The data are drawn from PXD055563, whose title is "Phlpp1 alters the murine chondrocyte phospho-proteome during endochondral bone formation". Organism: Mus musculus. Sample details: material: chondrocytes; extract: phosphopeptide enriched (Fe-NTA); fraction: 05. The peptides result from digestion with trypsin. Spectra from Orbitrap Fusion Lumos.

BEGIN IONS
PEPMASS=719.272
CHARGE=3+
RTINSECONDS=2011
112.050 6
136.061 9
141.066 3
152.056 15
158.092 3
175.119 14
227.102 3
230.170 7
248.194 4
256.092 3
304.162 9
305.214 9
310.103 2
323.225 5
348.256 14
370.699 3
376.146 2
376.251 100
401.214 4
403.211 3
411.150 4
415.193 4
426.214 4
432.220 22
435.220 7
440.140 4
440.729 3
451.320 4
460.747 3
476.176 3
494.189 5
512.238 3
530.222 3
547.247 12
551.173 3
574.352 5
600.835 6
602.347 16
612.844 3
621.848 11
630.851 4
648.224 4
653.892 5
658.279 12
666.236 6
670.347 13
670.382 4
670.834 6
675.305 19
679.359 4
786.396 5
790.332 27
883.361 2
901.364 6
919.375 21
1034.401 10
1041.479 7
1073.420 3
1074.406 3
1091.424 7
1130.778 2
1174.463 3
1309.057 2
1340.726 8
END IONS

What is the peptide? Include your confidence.
(+304.21)-APES(+79.97)DT(+79.97)GDEDQDQER, 0.99

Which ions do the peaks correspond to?
158.09 y1-NH3
175.12 y1
227.10 internal PE
304.16 y2
305.21 whole tag
348.26 a1
376.25 b1
415.19 y3-NH3
432.22 y3
530.22 y4-NH3
547.25 y4
574.35 a3
602.35 b3
658.28 y5-NH3
675.31 y5
786.40 b5-H3PO4
790.33 y6
901.36 y7-H2O
919.38 y7
1034.40 y8
1073.42 y9-H2O
1074.41 y9-NH3
1091.42 y9
1174.46 y10-H3PO4

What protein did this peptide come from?
Erythrocyte membrane protein band 4.1 like 1 (Epb41l1, E9PV14), residues 1252 to 1266.